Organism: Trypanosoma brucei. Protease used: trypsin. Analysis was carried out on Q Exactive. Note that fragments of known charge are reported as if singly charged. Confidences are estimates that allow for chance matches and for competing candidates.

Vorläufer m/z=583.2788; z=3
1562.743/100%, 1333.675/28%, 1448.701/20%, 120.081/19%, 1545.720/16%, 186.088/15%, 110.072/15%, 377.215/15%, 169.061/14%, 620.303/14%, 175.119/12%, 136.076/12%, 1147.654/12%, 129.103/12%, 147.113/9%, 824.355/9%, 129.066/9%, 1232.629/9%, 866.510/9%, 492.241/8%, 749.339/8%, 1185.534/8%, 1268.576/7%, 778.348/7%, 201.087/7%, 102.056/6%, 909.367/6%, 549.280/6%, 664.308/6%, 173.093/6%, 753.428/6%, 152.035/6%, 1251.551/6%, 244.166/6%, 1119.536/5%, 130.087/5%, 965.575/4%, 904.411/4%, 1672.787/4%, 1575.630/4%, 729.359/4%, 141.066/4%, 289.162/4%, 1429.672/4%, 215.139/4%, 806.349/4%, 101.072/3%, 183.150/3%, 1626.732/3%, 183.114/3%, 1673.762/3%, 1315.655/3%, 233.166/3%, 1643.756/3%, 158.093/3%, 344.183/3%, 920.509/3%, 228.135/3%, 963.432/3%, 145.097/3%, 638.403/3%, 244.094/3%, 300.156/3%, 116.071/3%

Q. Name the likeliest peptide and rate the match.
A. GQNDTLRDVEQDTTR (confident)

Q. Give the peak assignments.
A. 101.072 [imm. Q], 102.056 [imm. E], 158.093 [a2], 169.061 [b2-NH3], 175.119 [y1], 186.088 [b2], 215.139 [internal TL], 244.094 [internal QD], 377.215 [y3], 492.241 [y4], 620.303 [y5], 749.339 [y6], 778.348 [b14-H2O++], 963.432 [y8], 1119.536 [y9], 1232.629 [y10], 1315.655 [y11-H2O], 1333.675 [y11], 1448.701 [y12], 1545.720 [y13-NH3], 1562.743 [y13], 1672.787 [y14-H2O], 1673.762 [y14-NH3]